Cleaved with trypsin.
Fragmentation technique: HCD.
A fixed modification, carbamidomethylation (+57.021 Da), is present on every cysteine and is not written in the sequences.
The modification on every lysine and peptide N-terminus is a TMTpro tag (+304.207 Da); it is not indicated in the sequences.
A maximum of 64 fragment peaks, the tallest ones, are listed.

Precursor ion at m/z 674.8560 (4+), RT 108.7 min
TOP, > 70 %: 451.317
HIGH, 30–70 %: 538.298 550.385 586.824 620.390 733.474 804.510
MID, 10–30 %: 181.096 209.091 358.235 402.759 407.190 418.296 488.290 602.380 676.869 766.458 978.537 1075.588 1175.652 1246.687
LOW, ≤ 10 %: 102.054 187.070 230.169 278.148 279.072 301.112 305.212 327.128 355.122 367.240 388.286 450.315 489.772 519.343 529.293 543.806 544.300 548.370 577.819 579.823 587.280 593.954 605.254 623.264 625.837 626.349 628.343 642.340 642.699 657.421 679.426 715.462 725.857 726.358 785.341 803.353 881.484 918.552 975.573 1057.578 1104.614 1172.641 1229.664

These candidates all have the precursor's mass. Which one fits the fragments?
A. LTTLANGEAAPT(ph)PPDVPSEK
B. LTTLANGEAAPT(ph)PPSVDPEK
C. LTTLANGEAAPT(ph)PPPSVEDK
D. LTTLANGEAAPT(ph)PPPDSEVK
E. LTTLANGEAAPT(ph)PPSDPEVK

LTTLANGEAAPT(ph)PPPDSEVK, option D. Looking at matched b and y ions, we get 18 for A, 18 for B, 19 for C, 22 for D and 20 for E.

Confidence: almost certain, 99%
Interpreted peaks: y1 (451.317), y2 (550.385), y3 (679.426), y4 (766.458), y5 (881.484), y6 (978.537), y6^2+ (489.772), y7 (1075.588), y7^2+ (538.298), y8 (1172.641), y8^2+ (586.824), y10^2+ (725.857), b1 (418.296), b2 (519.343), b3 (620.390), b4 (733.474), b5 (804.510), b6 (918.552), b7 (975.573), b8 (1104.614), b9 (1175.652), b10 (1246.687), y7-H2O (1057.578), y7-H2O^2+ (529.293), y8-H2O^2+ (577.819), y9-H3PO4^2+ (628.343), y10-H3PO4^2+ (676.869), b3-H2O (602.380), b4-H2O (715.462), b10-NH3 (1229.664), GE internal (187.070), PT(ph) internal (279.072), NGE internal (301.112), PPPD internal (407.190), PPPDSE internal (623.264), E immonium (102.054), whole tag (305.212), y10^2+ isotope (726.358)